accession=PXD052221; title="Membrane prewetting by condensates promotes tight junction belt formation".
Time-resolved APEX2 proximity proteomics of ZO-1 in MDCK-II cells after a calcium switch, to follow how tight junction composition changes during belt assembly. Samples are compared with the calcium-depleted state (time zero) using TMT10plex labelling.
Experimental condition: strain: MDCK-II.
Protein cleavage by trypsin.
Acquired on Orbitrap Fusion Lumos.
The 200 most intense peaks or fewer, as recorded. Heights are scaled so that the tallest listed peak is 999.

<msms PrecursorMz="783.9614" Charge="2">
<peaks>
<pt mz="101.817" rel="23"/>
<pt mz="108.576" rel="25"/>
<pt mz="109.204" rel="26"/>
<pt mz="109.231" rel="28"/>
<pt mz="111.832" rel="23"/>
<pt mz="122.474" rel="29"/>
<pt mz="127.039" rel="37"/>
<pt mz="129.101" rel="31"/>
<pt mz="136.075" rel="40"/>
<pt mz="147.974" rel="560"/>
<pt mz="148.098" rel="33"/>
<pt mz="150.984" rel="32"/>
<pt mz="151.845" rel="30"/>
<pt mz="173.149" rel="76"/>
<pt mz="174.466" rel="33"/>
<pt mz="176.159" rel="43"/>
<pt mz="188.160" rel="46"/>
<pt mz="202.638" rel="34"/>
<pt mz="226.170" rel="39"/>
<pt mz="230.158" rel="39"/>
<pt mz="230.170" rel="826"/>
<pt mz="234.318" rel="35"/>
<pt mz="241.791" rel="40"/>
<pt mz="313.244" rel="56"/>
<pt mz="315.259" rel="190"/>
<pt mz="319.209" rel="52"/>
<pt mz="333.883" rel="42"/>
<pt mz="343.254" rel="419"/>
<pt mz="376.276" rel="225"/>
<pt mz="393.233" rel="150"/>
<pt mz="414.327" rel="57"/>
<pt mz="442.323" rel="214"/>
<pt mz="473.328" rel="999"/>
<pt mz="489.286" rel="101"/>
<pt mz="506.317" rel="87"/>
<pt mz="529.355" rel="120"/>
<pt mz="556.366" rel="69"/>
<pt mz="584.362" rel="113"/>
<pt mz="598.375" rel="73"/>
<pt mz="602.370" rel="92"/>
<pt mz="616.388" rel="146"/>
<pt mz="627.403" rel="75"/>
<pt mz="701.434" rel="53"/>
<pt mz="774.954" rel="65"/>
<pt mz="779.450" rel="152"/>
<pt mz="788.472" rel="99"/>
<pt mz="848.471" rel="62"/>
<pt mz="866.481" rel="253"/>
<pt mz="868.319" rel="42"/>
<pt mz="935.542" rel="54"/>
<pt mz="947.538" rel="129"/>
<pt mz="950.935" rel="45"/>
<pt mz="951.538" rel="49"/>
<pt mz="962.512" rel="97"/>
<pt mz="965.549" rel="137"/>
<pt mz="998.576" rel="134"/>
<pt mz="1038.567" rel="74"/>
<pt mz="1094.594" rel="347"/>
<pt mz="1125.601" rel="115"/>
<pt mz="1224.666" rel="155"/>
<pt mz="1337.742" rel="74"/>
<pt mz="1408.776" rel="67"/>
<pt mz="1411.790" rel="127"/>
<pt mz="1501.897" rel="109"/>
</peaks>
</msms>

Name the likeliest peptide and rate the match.
[+229.1629]-LVSSYSVEPK[+229.1629]
ID confidence: 99%

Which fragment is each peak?
y(1) +K[+229.1629] at 376.276, y(2) +P at 473.328, y(3) +E at 602.370, y(4) +V at 701.434, y(5) +S at 788.472, y(6) +Y at 951.538, y(7) +S at 1038.567, y(8) +S at 1125.601, y(9) +V at 1224.666, b(1) +[+229.1629]-L at 343.254, b(2) +V at 442.323, b(3) +S at 529.355, b(4) +S at 616.388, b(5) +Y at 779.450, b(6) +S at 866.481, b(7) +V at 965.549, b(8) +E at 1094.594, y(3)-H2O at 584.362, b(4)-H2O at 598.375, b(6)-H2O at 848.471, b(7)-H2O at 947.538, a(1) at 315.259, a(2) at 414.327, precursor-H2O 2+ at 774.954, Y immonium at 136.075, cleaved tag at 230.170

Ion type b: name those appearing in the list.
b1, b2, b3, b4, b5, b6, b7 and b8.